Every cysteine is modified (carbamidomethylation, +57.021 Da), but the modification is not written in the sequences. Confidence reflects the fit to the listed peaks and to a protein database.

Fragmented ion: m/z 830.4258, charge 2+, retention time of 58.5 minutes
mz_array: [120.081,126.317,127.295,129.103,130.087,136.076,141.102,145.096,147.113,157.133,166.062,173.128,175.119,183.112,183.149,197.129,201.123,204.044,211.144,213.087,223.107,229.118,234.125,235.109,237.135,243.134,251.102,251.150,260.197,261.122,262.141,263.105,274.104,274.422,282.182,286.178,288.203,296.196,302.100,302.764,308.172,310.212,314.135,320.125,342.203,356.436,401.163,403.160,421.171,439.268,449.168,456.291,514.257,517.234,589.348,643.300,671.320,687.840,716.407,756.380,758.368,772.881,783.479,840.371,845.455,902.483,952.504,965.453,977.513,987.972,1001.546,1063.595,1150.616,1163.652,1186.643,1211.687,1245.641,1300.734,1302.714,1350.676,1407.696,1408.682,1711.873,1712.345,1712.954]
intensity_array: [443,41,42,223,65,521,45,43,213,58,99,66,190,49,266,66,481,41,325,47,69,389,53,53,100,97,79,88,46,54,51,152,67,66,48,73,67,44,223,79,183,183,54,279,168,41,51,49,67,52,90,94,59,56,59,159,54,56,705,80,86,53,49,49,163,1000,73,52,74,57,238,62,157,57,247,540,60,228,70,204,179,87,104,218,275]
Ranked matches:
* FN[Deamidated]GEPIVPSESIEIK | 98%
Molecular formula: C75H118N16O26
Calculated monoisotopic mass: 1658.8403 Da
Share of listed intensity explained: 33%
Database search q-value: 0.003
Measured neutral mass: 1658.837 Da
Order not shown by the fragments: F1-N2, P5-I6, P8-E10, S11-E13
Labelled peaks:
  147.113 y1
  260.197 y2
  589.348 y5
  902.483 y8
  1001.546 y9
  1211.687 y11
  263.105 b2
  320.125 b3
  449.168 b4
  758.368 b7
  129.103 y1-H2O
  130.087 y1-NH3
  235.109 a2
  421.171 a4
  302.100 int N[Deamidated]GE
  310.212 int PIV
  314.135 int PSE
  401.163 int PSES
  120.081 imm(F)

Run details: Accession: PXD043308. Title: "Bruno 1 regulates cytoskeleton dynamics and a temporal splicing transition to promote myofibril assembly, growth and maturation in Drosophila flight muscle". The origin of the sample is Drosophila melanogaster. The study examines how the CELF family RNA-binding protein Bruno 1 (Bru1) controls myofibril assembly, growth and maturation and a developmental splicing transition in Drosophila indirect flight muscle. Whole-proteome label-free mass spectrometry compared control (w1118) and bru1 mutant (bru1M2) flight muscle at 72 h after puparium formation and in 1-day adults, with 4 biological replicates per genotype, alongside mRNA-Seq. Experimental condition: material: flight muscle. Protein cleavage by trypsin. The fragmentation method was HCD, and the measurements were made on Q Exactive HF.